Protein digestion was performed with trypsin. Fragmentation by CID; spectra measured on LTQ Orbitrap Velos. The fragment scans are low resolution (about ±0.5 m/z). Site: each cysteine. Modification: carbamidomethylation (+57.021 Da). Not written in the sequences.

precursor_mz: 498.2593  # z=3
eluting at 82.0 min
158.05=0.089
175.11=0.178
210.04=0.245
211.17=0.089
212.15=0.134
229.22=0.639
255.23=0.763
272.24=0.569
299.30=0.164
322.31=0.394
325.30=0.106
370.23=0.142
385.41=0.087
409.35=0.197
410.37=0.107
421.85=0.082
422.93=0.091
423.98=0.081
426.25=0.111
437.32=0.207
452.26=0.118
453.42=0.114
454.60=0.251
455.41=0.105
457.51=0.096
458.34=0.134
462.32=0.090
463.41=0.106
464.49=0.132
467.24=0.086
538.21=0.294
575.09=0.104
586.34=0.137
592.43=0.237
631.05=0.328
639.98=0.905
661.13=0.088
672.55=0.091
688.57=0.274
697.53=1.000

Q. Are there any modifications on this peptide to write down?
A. No modification to report.

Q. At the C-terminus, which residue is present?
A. The residue is arginine (R).

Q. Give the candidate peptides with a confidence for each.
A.
1. VDEQLKELTDFR	0.99

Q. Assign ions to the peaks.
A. 697.53 = y11++, 639.98 = y10++, 322.31 = y2+, 631.05 = y10-H2O++, 538.21 = y4+, 437.32 = y3+, 175.11 = y1+, 586.34 = b10++, 421.85 = b7++

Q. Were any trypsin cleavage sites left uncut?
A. n = 1; after K6.

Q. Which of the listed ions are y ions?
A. y1, y2, y3, y4, y10 and y11.